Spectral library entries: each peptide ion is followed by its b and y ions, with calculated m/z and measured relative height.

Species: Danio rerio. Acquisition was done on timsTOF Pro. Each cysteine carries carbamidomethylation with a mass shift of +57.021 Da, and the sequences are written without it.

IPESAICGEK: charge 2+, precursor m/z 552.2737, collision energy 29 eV
211.144/11% = b2+
333.177/12% = y3+
340.187/12% = b3+
427.219/12% = b4+
493.208/30% = y4+
498.256/16% = b5+
606.292/17% = y5+
611.340/12% = b6+
677.329/14% = y6+
764.361/100% = y7+
771.371/3% = b7+
893.403/47% = y8+
957.435/3% = b9+
990.456/39% = y9+

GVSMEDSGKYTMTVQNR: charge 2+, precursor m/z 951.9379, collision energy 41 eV
244.129/100% = b3+
289.162/42% = y2+
375.170/32% = b4+
417.220/10% = y3+
504.212/25% = b5+
516.289/43% = y4+
617.337/74% = y5+
619.239/9% = b6+
748.377/48% = y6+
763.293/30% = b8+
849.425/34% = y7+
891.388/19% = b9+
1012.488/52% = y8+
1054.451/9% = b10+
1140.583/8% = y9+
1155.499/19% = b11+
1197.604/13% = y10+

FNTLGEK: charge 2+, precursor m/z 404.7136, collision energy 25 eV
262.119/36% = b2+
276.155/54% = y2+
333.177/75% = y3+
363.166/7% = b3+
446.261/63% = y4+
476.250/20% = b4+
547.309/100% = y5+
661.352/66% = y6+
662.314/6% = b6+

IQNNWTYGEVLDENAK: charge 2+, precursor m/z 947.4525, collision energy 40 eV
242.150/12% = b2+
332.193/42% = y3+
356.193/58% = b3+
461.235/100% = y4+
470.236/42% = b4+
576.262/99% = y5+
656.315/59% = b5+
689.346/48% = y6+
757.363/36% = b6+
788.415/42% = y7+
917.457/10% = y8+
920.426/13% = b7+
974.479/59% = y9+
977.448/42% = b8+
1106.490/24% = b9+
1137.542/46% = y10+
1205.559/30% = b10+
1238.590/34% = y11+
1424.669/36% = y12+
1433.670/24% = b12+

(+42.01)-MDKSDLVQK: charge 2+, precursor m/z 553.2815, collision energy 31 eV
275.171/41% = y2+
289.085/12% = b2+
374.240/52% = y3+
417.180/16% = b3+
487.324/54% = y4+
504.212/23% = b4+
602.351/39% = y5+
619.239/63% = b5+
689.383/72% = y6+
732.323/100% = b6+
817.478/13% = y7+
831.392/15% = b7+
932.505/25% = y8+
959.450/7% = b8+

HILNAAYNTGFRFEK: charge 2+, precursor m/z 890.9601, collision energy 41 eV
251.150/100% = b2+
276.155/10% = y2+
364.234/59% = b3+
423.224/17% = y3+
478.277/43% = b4+
549.314/10% = b5+
579.325/9% = y4+
620.352/34% = b6+
726.393/14% = y5+
783.415/8% = y6+
884.462/8% = y7+
897.458/4% = b8+
998.505/22% = y8+
1055.527/11% = b10+
1161.569/11% = y9+
1202.595/2% = b11+
1232.606/12% = y10+
1303.643/11% = y11+
1358.696/3% = b12+
1417.686/2% = y12+
1530.770/9% = y13+

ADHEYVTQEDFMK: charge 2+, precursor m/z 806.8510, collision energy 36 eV
278.153/35% = y2+
324.130/41% = b3+
425.222/43% = y3+
453.173/100% = b4+
540.249/53% = y4+
616.236/32% = b5+
669.291/35% = y5+
715.305/41% = b6+
797.350/26% = y6+
816.352/32% = b7+
898.398/27% = y7+
944.411/17% = b8+
997.466/17% = y8+
1073.453/24% = b9+
1160.529/29% = y9+
1188.480/9% = b10+
1289.572/56% = y10+
1335.549/19% = b11+

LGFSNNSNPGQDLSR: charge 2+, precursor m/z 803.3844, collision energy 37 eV
262.151/50% = y2+
318.181/58% = b3+
375.235/60% = y3+
405.213/32% = b4+
490.262/9% = y4+
618.321/27% = y5+
633.299/72% = b6+
675.342/22% = y6+
720.331/59% = b7+
772.395/100% = y7+
834.374/23% = b8+
886.438/22% = y8+
973.470/49% = y9+
1087.513/9% = y10+
1116.507/41% = b11+
1288.588/20% = y12+
1431.650/34% = b14+

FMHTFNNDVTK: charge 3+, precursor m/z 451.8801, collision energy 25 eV
248.160/100% = y2+
416.175/43% = b3+
462.256/51% = y4+
576.299/33% = y5+
664.291/46% = b5+
690.342/25% = y6+
778.334/43% = b6+
938.458/14% = y8+

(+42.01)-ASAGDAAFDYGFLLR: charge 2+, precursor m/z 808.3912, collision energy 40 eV
272.124/51% = b3+
288.203/18% = y2+
329.146/63% = b4+
401.287/100% = y3+
444.173/21% = b5+
515.210/65% = b6+
548.355/15% = y4+
586.247/60% = b7+
605.377/27% = y5+
733.315/18% = b8+
768.440/34% = y6+
883.467/18% = y7+
1030.536/7% = y8+
1101.573/22% = y9+
1172.610/15% = y10+
1344.658/7% = y12+

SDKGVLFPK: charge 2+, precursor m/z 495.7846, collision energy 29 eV
244.166/55% = y2+
331.161/11% = b3+
388.183/52% = b4+
391.234/58% = y3+
487.251/49% = b5+
504.318/37% = y4+
600.335/48% = b6+
603.386/13% = y5+
660.408/100% = y6+
747.404/41% = b7+
788.503/22% = y7+
903.530/3% = y8+